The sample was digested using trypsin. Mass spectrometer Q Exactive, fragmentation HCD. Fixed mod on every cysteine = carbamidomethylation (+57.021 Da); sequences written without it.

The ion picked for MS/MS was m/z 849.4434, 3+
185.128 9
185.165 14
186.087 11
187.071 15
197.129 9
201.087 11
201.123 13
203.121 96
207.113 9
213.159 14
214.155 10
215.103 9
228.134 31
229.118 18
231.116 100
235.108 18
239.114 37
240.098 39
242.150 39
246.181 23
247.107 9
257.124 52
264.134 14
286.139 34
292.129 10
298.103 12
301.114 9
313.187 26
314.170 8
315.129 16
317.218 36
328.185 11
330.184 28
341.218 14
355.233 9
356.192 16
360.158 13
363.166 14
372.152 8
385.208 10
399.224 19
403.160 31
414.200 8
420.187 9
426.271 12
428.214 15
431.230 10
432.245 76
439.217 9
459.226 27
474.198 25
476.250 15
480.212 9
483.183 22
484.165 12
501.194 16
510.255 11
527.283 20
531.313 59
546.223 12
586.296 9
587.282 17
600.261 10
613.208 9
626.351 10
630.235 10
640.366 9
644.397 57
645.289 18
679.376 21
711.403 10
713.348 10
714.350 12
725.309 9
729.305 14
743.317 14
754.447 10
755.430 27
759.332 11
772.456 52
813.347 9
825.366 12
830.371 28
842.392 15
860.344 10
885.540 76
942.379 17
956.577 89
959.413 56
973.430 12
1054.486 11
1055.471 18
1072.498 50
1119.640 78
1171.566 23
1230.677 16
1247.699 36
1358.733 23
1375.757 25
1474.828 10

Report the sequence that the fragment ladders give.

The neutral mass calculated from the precursor m/z 849.4434 and charge 3+ is 2545.308 Da.

Reading from the C-terminal end, the y series starts at water plus a proton (19.018):
y2 246.181: +227.163 = a gap that could be K + V
y3 317.218: +71.037 = A
y4 432.245: +115.027 = D
y5 531.313: +99.068 = V
y6 644.397: +113.084 = L/I
y7 772.456: +128.059 = Q
y8 885.540: +113.084 = L/I
y9 956.577: +71.037 = A
y10 1119.640: +163.063 = Y
y11 1247.699: +128.059 = Q
y12 1375.757: +128.058 = Q
y13 1474.828: +99.071 = V
Beyond the last y ion, up to the whole peptide (MH+): 1071.49 = an unassigned stretch

b series (read from the N-terminus; start 1.007, a proton):
b2 231.116: +230.109 = a gap that could be E + T, or M + V
b3 330.184: +99.068 = V
b4 459.226: +129.042 = E
b(n) 645.289: +186.063 = a gap that could be W, or A + D, or E + G
b(n) 759.332: +114.043 = N
b(n) 830.371: +71.039 = A
b(n) 959.413: +129.042 = E
b(n) 1072.498: +113.085 = L/I
b(n) 1171.566: +99.068 = V

What the steps support is [230.109]VE[186.063]NAELVQQYALQLVDA[227.163]; they leave the rest open. L = Leu or Ile.

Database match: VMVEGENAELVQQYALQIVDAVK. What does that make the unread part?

Gap 230.109 -> VM (230.109)
Gap 186.063 -> GE (186.064)
Gap 227.163 -> VK (227.163)
Peptide mass: 2545.310 Da (calculated).

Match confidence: 99%
Ions assigned:
mz,ion
185.128,AL internal
185.165,LV-CO internal
186.087,NA internal
187.071,EG internal
201.087,AE internal
201.123,VE-CO internal
203.121,a2
207.113,YA-CO internal
213.159,LV internal
214.155,LQ-CO internal
215.103,VD internal
228.134,VQ internal
229.118,VE internal
231.116,b2
235.108,YA internal
242.150,LQ internal
246.181,y2
257.124,QQ internal
264.134,QY-CO internal
286.139,VEG internal
292.129,QY internal
301.114,GEN internal
313.187,ALQ internal
314.170,AEL internal
315.129,ENA internal
317.218,y3
328.185,IVD internal
330.184,b3
341.218,LVQ internal
355.233,LQI internal
356.192,VQQ internal
360.158,MVE internal
363.166,QYA internal
372.152,GENA internal
385.208,VDAV internal
399.224,IVDA internal
420.187,QQY internal
426.271,ALQI internal
428.214,NAEL internal
431.230,a4
432.245,y4
459.226,b4
476.250,QYAL internal
531.313,y5
644.397,y6
645.289,b6
679.376,y12-H2O(2+)
754.447,y7-H2O
755.430,y7-NH3
759.332,b7
772.456,y7
813.347,b8-NH3
830.371,b8
885.540,y8
942.379,b9-NH3
956.577,y9
959.413,b9
1054.486,b10-H2O
1055.471,b10-NH3
1072.498,b10
1119.640,y10
1171.566,b11
1230.677,y11-NH3
1247.699,y11
1358.733,y12-NH3
1375.757,y12
1474.828,y13